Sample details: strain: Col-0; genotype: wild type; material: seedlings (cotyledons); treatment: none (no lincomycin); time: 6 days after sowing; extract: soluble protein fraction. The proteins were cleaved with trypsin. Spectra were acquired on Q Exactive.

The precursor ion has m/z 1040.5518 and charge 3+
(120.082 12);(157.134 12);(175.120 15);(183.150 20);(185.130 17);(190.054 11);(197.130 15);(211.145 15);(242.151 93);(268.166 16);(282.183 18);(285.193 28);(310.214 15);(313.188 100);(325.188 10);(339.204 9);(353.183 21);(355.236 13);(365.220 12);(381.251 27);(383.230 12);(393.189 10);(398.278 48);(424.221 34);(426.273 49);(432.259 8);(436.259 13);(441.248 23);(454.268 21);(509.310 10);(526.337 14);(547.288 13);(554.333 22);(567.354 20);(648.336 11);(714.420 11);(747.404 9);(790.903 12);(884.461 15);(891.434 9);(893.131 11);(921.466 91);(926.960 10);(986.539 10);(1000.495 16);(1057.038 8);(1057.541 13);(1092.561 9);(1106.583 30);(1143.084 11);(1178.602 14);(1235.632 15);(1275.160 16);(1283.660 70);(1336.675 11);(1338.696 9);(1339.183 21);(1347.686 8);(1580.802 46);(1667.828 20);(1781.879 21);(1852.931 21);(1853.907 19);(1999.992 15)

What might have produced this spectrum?
AGLALQPIATALFANSPFTEGKPNGFLSMR (0.99)

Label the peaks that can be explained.
- imm(F), 120.082
- internal-LA-CO, 157.134
- y1, 175.120
- internal-PI-CO, 183.150
- internal-LA, 185.130
- internal-PI, 211.145
- b3, 242.151
- internal-PIA, 282.183
- a4, 285.193
- b4, 313.188
- internal-LQP, 339.204
- internal-GLAL, 355.236
- internal-PIAT, 383.230
- y3, 393.189
- a5, 398.278
- b5, 426.273
- internal-PIATA, 454.268
- a6, 526.337
- b6, 554.333
- internal-PIATAL, 567.354
- y14++, 790.903
- y16++, 891.434
- y8, 921.466
- y17++, 926.960
- y18++, 1000.495
- y19++, 1057.038
- y19++ isotope, 1057.541
- y20++, 1092.561
- y10, 1106.583
- y21++, 1143.084
- y22++, 1178.602
- y11, 1235.632
- y24-NH3++, 1275.160
- y24++, 1283.660
- y12, 1336.675
- y25-H2O++, 1338.696
- y25-NH3++, 1339.183
- y25++, 1347.686
- y14, 1580.802
- y15, 1667.828
- y16, 1781.879
- y17, 1852.931
- y18, 1999.992

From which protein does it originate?
Glutamate--cysteine ligase, chloroplastic (GSH1, P46309), residues 271 to 300; it is shared, with other genes numbering 3.

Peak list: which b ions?
b3, b4, b5 and b6.

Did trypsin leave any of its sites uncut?
Missed cleavages: none.